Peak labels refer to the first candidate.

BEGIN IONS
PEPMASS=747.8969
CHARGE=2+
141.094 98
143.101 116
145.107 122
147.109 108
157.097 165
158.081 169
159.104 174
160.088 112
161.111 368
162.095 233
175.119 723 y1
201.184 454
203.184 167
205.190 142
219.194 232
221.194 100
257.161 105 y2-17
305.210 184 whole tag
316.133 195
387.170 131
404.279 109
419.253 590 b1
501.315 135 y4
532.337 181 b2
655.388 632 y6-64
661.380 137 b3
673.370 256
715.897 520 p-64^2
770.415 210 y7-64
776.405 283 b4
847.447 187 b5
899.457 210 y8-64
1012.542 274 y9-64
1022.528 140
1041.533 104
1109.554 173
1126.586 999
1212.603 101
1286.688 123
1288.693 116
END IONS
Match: [iTRAQ8plex]-NLQ[Deamidated]DAM[Oxidation]QVVR, confident, 99%
Mods: an iTRAQ 8-plex tag on the N-terminus, deamidation on Q3 and oxidation on M6 | Precursor neutral mass: 1493.779 Da

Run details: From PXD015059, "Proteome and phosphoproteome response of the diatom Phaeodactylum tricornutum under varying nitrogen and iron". Sample: Phaeodactylum tricornutum. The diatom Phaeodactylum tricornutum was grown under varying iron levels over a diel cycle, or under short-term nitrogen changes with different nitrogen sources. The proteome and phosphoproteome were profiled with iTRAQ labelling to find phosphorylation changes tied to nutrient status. Cleavage enzyme: trypsin. What were the spectra measured on? LTQ Orbitrap Velos.